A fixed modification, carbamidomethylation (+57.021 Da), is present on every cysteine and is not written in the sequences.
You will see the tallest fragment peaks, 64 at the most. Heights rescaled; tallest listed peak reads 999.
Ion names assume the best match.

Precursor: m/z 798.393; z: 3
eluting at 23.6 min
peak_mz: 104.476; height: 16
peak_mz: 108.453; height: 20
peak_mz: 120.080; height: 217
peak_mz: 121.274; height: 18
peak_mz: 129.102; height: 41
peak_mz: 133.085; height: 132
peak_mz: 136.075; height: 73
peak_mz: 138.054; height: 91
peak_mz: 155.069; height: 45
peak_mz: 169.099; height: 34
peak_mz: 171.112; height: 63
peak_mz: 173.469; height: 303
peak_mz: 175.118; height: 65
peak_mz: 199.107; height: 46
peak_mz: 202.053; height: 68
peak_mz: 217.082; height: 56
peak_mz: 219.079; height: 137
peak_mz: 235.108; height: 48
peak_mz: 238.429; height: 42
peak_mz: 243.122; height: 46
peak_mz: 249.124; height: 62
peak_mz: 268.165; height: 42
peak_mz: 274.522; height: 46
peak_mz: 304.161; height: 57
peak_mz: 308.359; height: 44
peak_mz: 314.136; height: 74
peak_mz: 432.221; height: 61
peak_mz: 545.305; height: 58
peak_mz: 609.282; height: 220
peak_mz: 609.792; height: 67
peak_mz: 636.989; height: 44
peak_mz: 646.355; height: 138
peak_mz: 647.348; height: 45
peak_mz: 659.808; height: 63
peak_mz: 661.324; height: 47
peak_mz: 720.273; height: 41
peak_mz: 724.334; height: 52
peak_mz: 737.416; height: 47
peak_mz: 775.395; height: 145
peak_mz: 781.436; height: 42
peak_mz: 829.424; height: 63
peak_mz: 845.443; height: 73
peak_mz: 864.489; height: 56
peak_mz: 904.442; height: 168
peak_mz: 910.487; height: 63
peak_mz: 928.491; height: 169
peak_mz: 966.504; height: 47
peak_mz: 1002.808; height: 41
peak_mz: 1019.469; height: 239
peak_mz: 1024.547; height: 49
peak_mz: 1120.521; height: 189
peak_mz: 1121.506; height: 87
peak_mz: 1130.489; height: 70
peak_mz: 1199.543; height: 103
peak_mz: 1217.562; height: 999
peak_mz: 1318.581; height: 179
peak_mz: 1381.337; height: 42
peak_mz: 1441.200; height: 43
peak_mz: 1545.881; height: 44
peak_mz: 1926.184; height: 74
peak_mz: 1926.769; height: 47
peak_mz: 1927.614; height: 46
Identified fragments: 175.118 (y1), 304.161 (y2), 432.221 (y3), 545.305 (y4), 646.355 (y5), 775.395 (y6), 904.442 (y7), 1019.469 (y8), 1120.521 (y9), 1217.562 (y10), 609.282 (y10²⁺), 659.808 (y11²⁺), 219.079 (b2), 661.324 (b5), 829.424 (b7), 928.491 (b8), 1199.543 (y10-H2O), 724.334 (y12-H2O²⁺), 268.165 (b3-CH4SO), 864.489 (b8-CH4SO), 910.487 (b8-H2O), 169.099 (internal PA), 171.112 (internal AV), 199.107 (internal TP), 217.082 (internal TD), 249.124 (internal FT), 314.136 (internal PTD), 120.080 (immonium F)
Potential peptides:
  AM(+15.99)IK(+114.04)SPAVFTPTDEETIQER (prob. 99%)
PTMs: oxidation on M2 and a diglycine remnant of ubiquitin on K4
Formula: C102H165N27O37S
Share of listed intensity explained: 63%
Cleavages seen: 15 of 19
From protein: Interferon inducible GTPase 1C (Iigp1c, Q3UED7)
Protein positions: 337-356
Order taken from the database: A1-M2, I3-S5, P6-A7

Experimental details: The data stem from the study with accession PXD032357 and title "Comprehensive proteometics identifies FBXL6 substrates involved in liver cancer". The biological material was derived from Mus musculus. Recorded for this sample: material: liver tissue; health: tumour-adjacent tissue. The peptides come from proteins digested with trypsin. The instrument was Orbitrap Fusion, and the fragmentation method was HCD.